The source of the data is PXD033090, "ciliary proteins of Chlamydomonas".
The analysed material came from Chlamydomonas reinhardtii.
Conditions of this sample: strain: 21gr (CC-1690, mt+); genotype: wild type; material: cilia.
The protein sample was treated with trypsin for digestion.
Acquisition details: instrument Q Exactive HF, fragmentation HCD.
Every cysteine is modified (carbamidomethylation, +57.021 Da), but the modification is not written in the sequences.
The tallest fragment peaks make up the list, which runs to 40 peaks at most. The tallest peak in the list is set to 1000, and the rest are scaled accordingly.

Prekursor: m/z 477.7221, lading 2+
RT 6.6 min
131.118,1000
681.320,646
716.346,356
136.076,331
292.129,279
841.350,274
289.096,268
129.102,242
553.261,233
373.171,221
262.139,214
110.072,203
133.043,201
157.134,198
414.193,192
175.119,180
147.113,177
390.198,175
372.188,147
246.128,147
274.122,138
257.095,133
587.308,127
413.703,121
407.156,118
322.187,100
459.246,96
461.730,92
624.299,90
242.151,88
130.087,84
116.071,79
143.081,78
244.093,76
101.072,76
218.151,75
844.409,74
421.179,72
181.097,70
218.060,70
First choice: LCGAYQDK [very strong]
Theoretical neutral mass: 953.4277 Da
Precursor error: +2.1 ppm
Explained intensity: 55%
Bonds covered: 7 of 7
From protein: cGMP-dependent protein kinase (CPKG1, Q695H0)
Order not fixed by the main ion series: none
Assigned peaks: {"101.07": "Q immonium", "129.10": "y1-H2O", "130.09": "y1-NH3", "133.04": "C(cam) immonium", "136.08": "Y immonium", "147.11": "y1", "246.13": "a2", "262.14": "y2", "274.12": "b2", "289.10": "int. CGA", "292.13": "int. GAY", "372.19": "y3-H2O", "373.17": "y3-NH3", "390.20": "y3", "407.16": "int. YQD", "421.18": "y7++", "553.26": "y4", "624.30": "y5", "681.32": "y6", "841.35": "y7"}